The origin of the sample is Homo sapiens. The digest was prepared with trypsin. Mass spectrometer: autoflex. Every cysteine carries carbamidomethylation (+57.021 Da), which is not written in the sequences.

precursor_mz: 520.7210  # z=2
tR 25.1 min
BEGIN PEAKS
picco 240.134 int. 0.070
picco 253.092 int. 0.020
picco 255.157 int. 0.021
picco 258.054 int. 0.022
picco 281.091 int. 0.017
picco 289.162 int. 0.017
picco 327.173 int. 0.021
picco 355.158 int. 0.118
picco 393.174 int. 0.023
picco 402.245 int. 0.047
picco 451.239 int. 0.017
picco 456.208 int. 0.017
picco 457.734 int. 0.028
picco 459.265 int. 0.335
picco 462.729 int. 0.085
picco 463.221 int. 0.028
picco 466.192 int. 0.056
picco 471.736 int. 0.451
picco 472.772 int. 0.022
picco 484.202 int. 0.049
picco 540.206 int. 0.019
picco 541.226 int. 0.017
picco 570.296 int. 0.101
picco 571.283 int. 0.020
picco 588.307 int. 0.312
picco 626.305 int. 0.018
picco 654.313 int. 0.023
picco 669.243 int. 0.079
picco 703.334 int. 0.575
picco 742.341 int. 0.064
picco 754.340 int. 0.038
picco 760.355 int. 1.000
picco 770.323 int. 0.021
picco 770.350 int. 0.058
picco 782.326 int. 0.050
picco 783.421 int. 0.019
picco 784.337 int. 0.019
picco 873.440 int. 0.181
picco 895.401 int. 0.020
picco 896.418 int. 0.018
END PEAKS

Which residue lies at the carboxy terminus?
Arginine (R)

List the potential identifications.
S(ph)LGDEGLNR
Confidence: firm, 99%

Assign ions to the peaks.
y7: 760.355
y6: 703.334
p-H3PO4++: 471.736
y4: 459.265
y5: 588.307
y8: 873.440
b4-H3PO4: 355.158
y5-H2O: 570.296
b3-H3PO4: 240.134
y7-H2O: 742.341
b5-H3PO4: 484.202
y3: 402.245
b7-H3PO4: 654.313
a2: 253.092
y5-NH3: 571.283
b2: 281.091
y2: 289.162
b6-H3PO4: 541.226